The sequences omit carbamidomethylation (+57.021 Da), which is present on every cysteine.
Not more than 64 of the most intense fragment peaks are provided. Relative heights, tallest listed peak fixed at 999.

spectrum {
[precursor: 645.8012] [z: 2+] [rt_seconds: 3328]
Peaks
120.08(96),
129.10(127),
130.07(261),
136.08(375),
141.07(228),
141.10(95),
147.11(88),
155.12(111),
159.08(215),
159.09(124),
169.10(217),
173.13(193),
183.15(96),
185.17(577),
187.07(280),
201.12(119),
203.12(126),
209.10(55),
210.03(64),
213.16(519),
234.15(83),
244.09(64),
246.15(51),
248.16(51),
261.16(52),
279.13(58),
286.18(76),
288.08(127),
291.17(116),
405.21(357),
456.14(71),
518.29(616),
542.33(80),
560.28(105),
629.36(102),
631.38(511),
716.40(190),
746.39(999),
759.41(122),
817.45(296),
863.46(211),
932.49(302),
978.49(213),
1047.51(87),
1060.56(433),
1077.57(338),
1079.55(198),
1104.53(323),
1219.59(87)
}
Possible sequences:
1) ADGDDWILNGSK	99%
Mods: none
Chemical formula: C55H83N15O21
Mass error: -0.7 ppm
Share of listed intensity explained: 37%
Backbone bonds with an ion: 10 of 11
Order not shown by the fragments: A1-D2
Marked peaks:
147.11: y1+
234.15: y2+
291.17: y3+
405.21: y4+
518.29: y5+
631.38: y6+
817.45: y7+
932.49: y8+
1047.51: y9+
1104.53: y10+
187.07: b2+
244.09: b3+
129.10: y1-H2O+
456.14: b5-H2O+
159.08: a2+
288.08: internal DGD
159.09: imm. W

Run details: Cleavage enzyme: trypsin. The mass spectrometer used was Q Exactive, with HCD as the fragmentation method.